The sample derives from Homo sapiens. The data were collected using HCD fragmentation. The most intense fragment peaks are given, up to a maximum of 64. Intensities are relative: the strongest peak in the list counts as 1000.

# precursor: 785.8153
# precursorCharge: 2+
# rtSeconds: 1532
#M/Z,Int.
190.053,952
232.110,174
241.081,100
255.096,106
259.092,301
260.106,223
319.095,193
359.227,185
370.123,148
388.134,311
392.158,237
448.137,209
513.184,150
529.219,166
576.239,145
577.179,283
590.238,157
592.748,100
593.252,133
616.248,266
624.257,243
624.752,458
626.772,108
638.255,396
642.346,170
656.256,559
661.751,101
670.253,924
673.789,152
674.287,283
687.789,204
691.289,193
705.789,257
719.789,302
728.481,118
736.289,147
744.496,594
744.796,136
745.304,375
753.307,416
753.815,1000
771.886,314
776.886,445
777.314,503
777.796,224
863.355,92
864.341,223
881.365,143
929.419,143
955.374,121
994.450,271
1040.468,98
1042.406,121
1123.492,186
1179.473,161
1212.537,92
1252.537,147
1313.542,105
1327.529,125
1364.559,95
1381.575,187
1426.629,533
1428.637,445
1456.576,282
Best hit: (+42.01)-M(+15.99)EEELQHSHC(+57.02)VN
Probability: 99%
Monoisotopic mass: 1569.6188 Da | Backbone bonds with an ion: 11 of 11 | From protein: F-box only protein 30 (FBXO30, Q8TB52) | Residues: 1-12 | Taxon: Homo sapiens | Neutral mass: 1569.616 Da
Explained peaks:
b1+: 190.053
int. C(+57.02)V-CO: 232.110
int. EE-H2O: 241.081
b2-CH4SO+: 255.096
int. EE: 259.092
int. C(+57.02)V: 260.106
b2+: 319.095
int. EEE-H2O: 370.123
int. EEE: 388.134
y3+: 392.158
b3+: 448.137
b4-CH4SO+: 513.184
y4+: 529.219
b4+: 577.179
b9++: 590.238
y5+: 616.248
y10++: 626.772
b10++: 670.253
y11++: 691.289
b11++: 719.789
y6+: 753.307
parent-CH4SO++: 753.815
y7-H2O+: 863.355
y7-NH3+: 864.341
y7+: 881.365
b7+: 955.374
y8+: 994.450
b8+: 1042.406
y9+: 1123.492
b9+: 1179.473
y10+: 1252.537
y11-NH3+: 1364.559
y11+: 1381.575